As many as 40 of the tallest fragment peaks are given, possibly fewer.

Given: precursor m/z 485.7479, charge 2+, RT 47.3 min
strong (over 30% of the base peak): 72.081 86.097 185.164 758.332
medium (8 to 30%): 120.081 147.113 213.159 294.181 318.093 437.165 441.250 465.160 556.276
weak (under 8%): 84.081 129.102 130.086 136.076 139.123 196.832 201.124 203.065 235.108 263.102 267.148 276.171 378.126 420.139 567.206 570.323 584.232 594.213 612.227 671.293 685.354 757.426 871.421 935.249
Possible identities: {"VISDDFFK": "near certain"}
Chemical formula: C46H67N9O14 | Calculated mass: 969.4807 Da | Backbone bonds with an ion: 6 of 7 | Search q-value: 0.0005 | From protein: Vacuolar protein sorting/targeting protein 10 (SMACR_04327, A0A8S9A505) | Residues: 217-224 | Protein's organism: Sordaria macrospora | Observed mass: 969.481 Da | Residues whose order the peaks leave open: S3-D4
Peaks accounted for: [(72.081, "immonium V"), (84.081, "immonium K-NH3"), (86.097, "immonium L/I"), (120.081, "immonium F"), (129.102, "y1-H2O+"), (130.086, "y1-NH3+"), (147.113, "y1+"), (185.164, "a2+"), (201.124, "int(IS)"), (203.065, "int(SD)"), (213.159, "b2+"), (235.108, "int(DF-CO)"), (263.102, "int(DF)"), (276.171, "y2-H2O+"), (294.181, "y2+"), (318.093, "int(SDD)"), (378.126, "int(DDF)"), (441.250, "y3+"), (465.160, "int(SDDF)"), (556.276, "y4+"), (758.332, "y6+"), (871.421, "y7+")]

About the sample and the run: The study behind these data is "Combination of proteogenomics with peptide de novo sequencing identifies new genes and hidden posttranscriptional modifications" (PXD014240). This one is from Sordaria macrospora. Experimental condition: strain: R19027 (wild type); genotype: wild type; genome: PRJNA391581; material: mycelium; time: 7 days; medium: BMM liquid medium; method: trypsin digestion, pH 8. Digested with trypsin.